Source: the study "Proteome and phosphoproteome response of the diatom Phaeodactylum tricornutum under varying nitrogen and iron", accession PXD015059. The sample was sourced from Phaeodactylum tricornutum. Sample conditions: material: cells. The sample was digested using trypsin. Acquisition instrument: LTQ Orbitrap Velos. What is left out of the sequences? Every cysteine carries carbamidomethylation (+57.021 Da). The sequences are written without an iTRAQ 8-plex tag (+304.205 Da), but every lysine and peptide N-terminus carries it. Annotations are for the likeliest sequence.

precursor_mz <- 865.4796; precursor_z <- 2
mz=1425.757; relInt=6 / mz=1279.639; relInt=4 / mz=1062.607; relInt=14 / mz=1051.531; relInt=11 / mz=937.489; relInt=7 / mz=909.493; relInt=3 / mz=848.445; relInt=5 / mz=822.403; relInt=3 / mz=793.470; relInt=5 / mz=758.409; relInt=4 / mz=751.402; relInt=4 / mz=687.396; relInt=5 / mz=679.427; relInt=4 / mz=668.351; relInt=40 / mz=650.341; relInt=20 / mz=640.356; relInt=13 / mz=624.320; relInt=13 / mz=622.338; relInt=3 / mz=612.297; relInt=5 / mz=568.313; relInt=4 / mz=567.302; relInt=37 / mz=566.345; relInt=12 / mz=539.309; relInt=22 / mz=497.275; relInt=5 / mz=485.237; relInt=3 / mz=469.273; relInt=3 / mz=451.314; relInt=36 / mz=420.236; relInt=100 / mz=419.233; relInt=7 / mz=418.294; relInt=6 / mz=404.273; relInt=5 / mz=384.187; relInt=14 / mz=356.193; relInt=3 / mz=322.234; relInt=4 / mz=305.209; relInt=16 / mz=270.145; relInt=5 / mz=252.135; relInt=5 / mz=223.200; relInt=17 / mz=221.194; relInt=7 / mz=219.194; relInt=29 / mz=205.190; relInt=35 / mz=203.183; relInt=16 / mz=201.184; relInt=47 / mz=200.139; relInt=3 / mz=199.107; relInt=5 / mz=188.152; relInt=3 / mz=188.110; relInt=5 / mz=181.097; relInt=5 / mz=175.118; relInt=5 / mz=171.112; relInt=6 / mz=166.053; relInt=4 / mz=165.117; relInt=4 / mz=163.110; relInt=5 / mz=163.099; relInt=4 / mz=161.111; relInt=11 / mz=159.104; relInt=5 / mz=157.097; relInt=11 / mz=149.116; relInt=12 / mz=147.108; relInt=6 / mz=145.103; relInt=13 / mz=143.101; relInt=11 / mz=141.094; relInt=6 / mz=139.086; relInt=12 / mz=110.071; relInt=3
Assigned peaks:
420.236	b1
668.351	b3
567.302	b2
451.314	y1
539.309	a2
650.341	b3-H2O
305.209	tag ion
384.187	PTAN internal
1062.607	y7
640.356	a3
566.345	y2
1051.531	b7
937.489	b6
171.112	TP-CO internal
181.097	TP-H2O internal
848.445	b5-H2O
793.470	y4
199.107	TP internal
270.145	PTA internal
612.297	PTANID internal
252.135	PTA-H2O internal
679.427	y3
1279.639	b9
909.493	a6
Possible identities:
1. DFTPTANIDK (99%)
Modified residues: only the fixed ones; Calculated monoisotopic mass: 1728.9508 Da; Error: -3.5 ppm; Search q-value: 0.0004; From protein: Large ribosomal subunit protein uL15/eL18 domain-containing protein (PTTT1_LOCUS5168, A0A8J9WZ82); Taxon: Phaeodactylum tricornutum; Measured neutral mass: 1728.945 Da; Order taken from the database: P4-A6